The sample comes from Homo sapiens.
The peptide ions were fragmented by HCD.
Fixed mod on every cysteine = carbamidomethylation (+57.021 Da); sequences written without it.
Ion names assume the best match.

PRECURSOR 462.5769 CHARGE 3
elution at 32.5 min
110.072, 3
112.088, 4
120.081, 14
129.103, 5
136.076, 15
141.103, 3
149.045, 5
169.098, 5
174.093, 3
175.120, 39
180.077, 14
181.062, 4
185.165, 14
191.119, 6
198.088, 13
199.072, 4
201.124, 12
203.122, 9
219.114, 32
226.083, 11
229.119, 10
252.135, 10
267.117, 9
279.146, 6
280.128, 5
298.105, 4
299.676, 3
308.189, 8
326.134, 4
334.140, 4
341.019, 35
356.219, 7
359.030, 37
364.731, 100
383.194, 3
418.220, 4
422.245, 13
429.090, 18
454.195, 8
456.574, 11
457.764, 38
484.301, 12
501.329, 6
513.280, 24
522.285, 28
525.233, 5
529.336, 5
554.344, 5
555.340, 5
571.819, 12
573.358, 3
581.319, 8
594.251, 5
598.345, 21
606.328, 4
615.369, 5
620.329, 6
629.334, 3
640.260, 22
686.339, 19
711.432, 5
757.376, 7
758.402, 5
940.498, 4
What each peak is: Imm-R-NH3 (112.088), y1 (175.120), int VE-CO (201.124), b2-H2O (226.083), int VE (229.119), y5-NH3^2 (299.676), y5^2 (308.189), b3-NH3 (326.134), y6-NH3^2 (356.219), y6^2 (364.731), y7^2 (422.245), b4-H2O (454.195), parent-H2O^3 (456.574), y8^2 (457.764), y4-NH3 (484.301), y4 (501.329), y9-H2O^2 (513.280), y9^2 (522.285), b5-H2O (525.233), y10^2 (571.819), y5-NH3 (598.345), y5 (615.369), y11-H2O^2 (620.329), y11^2 (629.334), b6-H2O (640.260), y6-NH3 (711.432)
Potential peptides:
* QN[Deamidated]VEADINGLRR (prob. 90%)
* Q[Deamidated]NVEADINGLRR (prob. 10%)
The peaks do not settle the modification site.
PTMs: deamidation on N2 | Calculated mass: 1384.7059 Da | Precursor error: +2.1 ppm | Explained intensity: 54% | Measured neutral mass: 1384.709 Da | Order not fixed by the main ion series: G9-R11